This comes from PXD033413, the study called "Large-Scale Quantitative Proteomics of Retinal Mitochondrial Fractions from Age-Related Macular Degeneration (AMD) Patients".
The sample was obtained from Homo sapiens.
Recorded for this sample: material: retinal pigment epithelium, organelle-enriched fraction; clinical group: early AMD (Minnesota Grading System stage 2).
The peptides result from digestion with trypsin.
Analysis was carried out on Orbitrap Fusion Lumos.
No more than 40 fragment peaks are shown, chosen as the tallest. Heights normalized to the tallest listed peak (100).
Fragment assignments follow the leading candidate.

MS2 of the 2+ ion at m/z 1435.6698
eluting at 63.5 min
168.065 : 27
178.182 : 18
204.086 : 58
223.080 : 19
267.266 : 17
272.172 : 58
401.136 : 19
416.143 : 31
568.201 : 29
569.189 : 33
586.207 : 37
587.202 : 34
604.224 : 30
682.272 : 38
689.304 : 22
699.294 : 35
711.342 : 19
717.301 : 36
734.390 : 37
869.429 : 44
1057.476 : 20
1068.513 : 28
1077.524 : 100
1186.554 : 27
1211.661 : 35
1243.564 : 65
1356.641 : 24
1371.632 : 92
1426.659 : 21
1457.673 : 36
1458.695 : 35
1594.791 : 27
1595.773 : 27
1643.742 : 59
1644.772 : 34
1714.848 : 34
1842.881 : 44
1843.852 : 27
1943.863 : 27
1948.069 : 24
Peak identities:
272.172,y2
416.143,b4
586.207,b6-H2O
587.202,b6-NH3
604.224,b6
699.294,b7-H2O
711.342,y7
717.301,b7
869.429,y9
1068.513,y23-H2O++
1077.524,y23++
1186.554,y12
1243.564,y13
1356.641,y14
1426.659,parent-H2O++
1457.673,y15
1643.742,y17
1842.881,y20
Proposed peptides:
- ANDDSTIPLTGAAGETLGTSEGTSAGSHPR	0.90
Monoisotopic mass: 2869.3326 Da; Bond coverage: 12 of 29; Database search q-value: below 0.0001; From protein: Sodium-dependent phosphate transporter 2 (SLC20A2, Q08357); Protein positions: 279-308; Protein's organism: Homo sapiens